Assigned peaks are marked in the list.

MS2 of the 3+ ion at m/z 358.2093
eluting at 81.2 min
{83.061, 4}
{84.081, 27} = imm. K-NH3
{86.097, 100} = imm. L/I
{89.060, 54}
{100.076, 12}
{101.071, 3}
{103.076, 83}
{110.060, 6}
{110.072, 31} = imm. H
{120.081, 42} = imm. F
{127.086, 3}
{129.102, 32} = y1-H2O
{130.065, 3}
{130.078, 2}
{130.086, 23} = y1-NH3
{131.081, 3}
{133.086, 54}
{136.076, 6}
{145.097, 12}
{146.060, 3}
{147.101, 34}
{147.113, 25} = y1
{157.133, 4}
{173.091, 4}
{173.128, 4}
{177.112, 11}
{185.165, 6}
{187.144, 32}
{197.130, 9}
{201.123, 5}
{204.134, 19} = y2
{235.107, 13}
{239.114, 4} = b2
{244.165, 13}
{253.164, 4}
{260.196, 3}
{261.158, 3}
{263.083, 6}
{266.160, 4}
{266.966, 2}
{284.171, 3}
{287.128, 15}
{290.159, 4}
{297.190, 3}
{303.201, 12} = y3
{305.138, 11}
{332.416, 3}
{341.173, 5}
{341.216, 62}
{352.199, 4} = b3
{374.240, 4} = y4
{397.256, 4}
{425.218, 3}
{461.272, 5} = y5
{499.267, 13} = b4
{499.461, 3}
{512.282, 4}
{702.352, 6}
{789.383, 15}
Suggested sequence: HTIFLSAVGK
Reliability: 0.99
Modifications: none
Mass error: -1.5 ppm
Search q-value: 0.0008
Observed mass: 1071.606 Da

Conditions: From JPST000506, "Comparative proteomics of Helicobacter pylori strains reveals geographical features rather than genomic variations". Sample conditions: organism: Helicobacter pylori. The digestion used trypsin.